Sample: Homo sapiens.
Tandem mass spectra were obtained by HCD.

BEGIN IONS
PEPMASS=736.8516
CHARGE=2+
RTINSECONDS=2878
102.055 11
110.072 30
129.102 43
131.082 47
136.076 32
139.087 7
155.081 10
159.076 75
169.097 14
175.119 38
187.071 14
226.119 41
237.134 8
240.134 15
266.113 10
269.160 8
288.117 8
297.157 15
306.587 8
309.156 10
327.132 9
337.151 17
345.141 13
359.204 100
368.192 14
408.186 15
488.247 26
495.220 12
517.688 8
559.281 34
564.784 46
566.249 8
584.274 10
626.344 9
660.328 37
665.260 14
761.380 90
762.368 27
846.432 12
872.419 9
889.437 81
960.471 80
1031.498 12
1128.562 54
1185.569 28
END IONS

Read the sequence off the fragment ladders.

Neutral mass 1471.689 Da (precursor m/z 736.8516, 2+).

y-ion ladder, read starting at the C-terminus, from H2O plus a proton (19.018):
y1 175.119: +156.101 = R
y3 359.204: +184.085 = a gap, perhaps P + S
y4 488.247: +129.043 = E
y5 559.281: +71.034 = A
y6 660.328: +101.047 = T
y7 761.380: +101.052 = T
y8 889.437: +128.057 = Q
y9 960.471: +71.034 = A
y10 1031.498: +71.027 = A
y11 1128.562: +97.064 = P
y12 1185.569: +57.007 = G
From: last y ion; to: whole peptide (MH+); difference: 287.13 = a gap, perhaps M + R, or T + W

b ladder from the N-terminus, baseline proton = 1.007:
b2 159.076: +158.069 = a gap, perhaps A + S, or G + T
b3 288.117: +129.041 = E
b4 345.141: +57.024 = G
b 584.274: +239.133 = an open gap

Result: [158.069]EGPAAQTTAE[184.085]R, incomplete where a mass is shown.

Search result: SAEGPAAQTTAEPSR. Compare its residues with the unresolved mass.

158.069 = SA (calculated 158.069)
184.085 = PS (calculated 184.085)
The peptide's calculated mass is 1471.690 Da.

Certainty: near certain, 99%
Annotation: immonium E at 102.055, a2 at 131.082, int(GP) at 155.081, b2 at 159.076, int(PA) at 169.097, y1 at 175.119, int(EG) at 187.071, int(GPA) at 226.119, int(PAA) at 240.134, b3 at 288.117, int(GPAA) at 297.157, b4-H2O at 327.132, b4 at 345.141, y3 at 359.204, int(PAAQ) at 368.192, y4 at 488.247, b6-H2O at 495.220, y5 at 559.281, y11^2+ at 564.784, b7-H2O at 566.249, b7 at 584.274, y6 at 660.328, y7 at 761.380, y8-NH3 at 872.419, y8 at 889.437, y9 at 960.471, y10 at 1031.498, y11 at 1128.562, y12 at 1185.569